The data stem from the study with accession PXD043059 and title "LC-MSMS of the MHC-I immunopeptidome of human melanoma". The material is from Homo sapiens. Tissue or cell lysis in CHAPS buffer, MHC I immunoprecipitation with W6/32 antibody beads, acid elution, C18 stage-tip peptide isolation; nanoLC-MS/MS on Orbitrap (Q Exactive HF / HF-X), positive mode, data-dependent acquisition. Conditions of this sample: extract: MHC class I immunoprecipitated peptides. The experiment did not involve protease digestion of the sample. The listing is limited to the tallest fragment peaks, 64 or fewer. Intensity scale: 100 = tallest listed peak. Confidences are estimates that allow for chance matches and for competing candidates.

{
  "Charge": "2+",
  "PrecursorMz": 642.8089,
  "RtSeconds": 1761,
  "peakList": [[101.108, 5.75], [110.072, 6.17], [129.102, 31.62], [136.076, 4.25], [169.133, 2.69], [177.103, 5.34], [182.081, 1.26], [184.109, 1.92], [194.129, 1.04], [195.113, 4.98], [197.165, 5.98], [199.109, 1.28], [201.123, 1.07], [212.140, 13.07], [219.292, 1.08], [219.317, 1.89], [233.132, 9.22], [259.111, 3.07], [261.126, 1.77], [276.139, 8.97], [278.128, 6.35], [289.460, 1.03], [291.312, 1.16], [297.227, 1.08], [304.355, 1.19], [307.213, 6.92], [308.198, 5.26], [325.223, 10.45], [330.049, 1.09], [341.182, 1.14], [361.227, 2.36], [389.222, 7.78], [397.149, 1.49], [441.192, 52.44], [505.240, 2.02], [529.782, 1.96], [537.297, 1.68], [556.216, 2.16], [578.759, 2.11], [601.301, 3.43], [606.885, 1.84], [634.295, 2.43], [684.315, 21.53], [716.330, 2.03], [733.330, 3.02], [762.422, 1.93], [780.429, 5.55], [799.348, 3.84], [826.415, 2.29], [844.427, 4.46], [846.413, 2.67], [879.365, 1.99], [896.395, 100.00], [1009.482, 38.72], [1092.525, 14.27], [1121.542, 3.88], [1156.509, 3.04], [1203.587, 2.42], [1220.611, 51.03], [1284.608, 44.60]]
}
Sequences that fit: {"KM[Oxidation]LPDKDCRY": "almost certain, 99%"}
Modifications: oxidation on M2; Monoisotopic mass: 1283.6002 Da; Precursor mass error: +2.3 ppm; Intensity explained: 67%; Source protein: Cofilin-1 (CFL1, P23528); Position in protein: 73-82
Ions assigned:
101.108,a1
136.076,imm. Y
182.081,y1
212.140,b2-CH4SO
233.132,internal M[Oxidation]L-CO
259.111,b2-NH3
261.126,internal M[Oxidation]L
276.139,b2
325.223,b3-CH4SO
341.182,internal PDK
361.227,a3
389.222,b3
441.192,y3
505.240,y8(2+)
556.216,y4
578.759,y9(2+)
601.301,b5
634.295,precursor-NH3(2+)
684.315,y5
780.429,b7-CH4SO
799.348,y6
826.415,b7-H2O
844.427,b7
879.365,y7-NH3
896.395,y7
1009.482,y8
1156.509,y9
1284.608,precursor